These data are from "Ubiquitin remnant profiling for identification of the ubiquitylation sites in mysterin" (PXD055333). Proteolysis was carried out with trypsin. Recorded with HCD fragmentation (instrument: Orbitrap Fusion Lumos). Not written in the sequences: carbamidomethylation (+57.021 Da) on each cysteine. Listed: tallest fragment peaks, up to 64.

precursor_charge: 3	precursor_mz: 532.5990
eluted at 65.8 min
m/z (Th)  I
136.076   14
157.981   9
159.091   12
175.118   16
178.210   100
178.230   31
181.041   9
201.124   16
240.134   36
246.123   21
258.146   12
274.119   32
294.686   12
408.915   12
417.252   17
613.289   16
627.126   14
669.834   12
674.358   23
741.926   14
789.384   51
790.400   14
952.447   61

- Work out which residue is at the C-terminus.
  It is arginine (R).

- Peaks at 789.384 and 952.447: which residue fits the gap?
  Between the peaks lies a gap of 163.063, matching tyrosine (Y), for which the residue mass is 163.063.

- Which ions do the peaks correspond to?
  175.118 = y1 +R, 417.252 = y2 +K[+114.0429], 674.358 = y4 +QE, 789.384 = y5 +D, 952.447 = y6 +Y, 613.289 = y8²⁺ +SW, 669.834 = y9²⁺ +L, 258.146 = b3 +GSL, 240.134 = b3-H2O, 201.124 = internal SL, 246.123 = internal SW-CO, 274.119 = internal SW, 136.076 = Y immonium, 159.091 = W immonium

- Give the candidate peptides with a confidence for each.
  GSLLSWYDQEK[+114.0429]R
Reliability: almost certain, 99%
Alternative assignments: -

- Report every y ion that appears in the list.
  y1, y2, y4, y5, y6, y8 and y9.

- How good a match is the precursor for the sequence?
  The error is +0.8 ppm relative to the theoretical m/z of 532.5986.

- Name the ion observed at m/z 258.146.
  The peak at m/z 258.146 belongs to b3, i.e. the first 3 residues (GSL), charge 1+.

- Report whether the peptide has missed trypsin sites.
  Zero.